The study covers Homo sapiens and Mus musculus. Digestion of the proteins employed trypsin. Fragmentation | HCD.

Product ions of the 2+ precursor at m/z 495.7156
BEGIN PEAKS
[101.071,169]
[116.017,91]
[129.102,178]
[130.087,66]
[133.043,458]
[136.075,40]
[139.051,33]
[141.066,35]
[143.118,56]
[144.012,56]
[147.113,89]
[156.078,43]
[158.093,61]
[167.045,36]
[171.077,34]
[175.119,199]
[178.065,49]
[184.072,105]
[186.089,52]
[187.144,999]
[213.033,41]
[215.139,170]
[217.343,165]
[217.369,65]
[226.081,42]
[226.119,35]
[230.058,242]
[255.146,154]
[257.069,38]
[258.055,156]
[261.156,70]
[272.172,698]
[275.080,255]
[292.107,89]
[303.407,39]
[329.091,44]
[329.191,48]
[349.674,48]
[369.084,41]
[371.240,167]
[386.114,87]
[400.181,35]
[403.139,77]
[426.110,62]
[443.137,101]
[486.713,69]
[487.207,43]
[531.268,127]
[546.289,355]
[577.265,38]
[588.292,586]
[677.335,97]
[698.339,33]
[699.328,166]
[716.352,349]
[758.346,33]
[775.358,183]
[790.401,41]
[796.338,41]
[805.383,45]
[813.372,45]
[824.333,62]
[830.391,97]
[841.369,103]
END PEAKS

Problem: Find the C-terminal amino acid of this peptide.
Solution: R (arginine).

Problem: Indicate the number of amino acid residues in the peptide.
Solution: 8 residues long.

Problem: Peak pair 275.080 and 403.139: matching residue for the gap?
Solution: Gap 128.059: glutamine (Q), residue mass 128.059.

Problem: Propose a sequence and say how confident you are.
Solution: C(+57.02)NQGC(+57.02)VPR
How sure: 0.99

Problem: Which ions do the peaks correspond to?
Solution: 175.119 -> y1 | 272.172 -> y2 | 371.240 -> y3 | 531.268 -> y4 | 588.292 -> y5 | 716.352 -> y6 | 830.391 -> y7 | 275.080 -> b2 | 403.139 -> b3 | 158.093 -> y1-NH3 | 255.146 -> y2-NH3 | 699.328 -> y6-NH3 | 813.372 -> y7-NH3 | 257.069 -> b2-H2O | 258.055 -> b2-NH3 | 386.114 -> b3-NH3 | 443.137 -> b4-NH3 | 133.043 -> a1 | 486.713 -> precursor-H2O 2+ | 487.207 -> precursor-NH3 2+ | 186.089 -> QG internal | 101.071 -> imm(Q)

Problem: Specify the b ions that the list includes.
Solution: b2 and b3.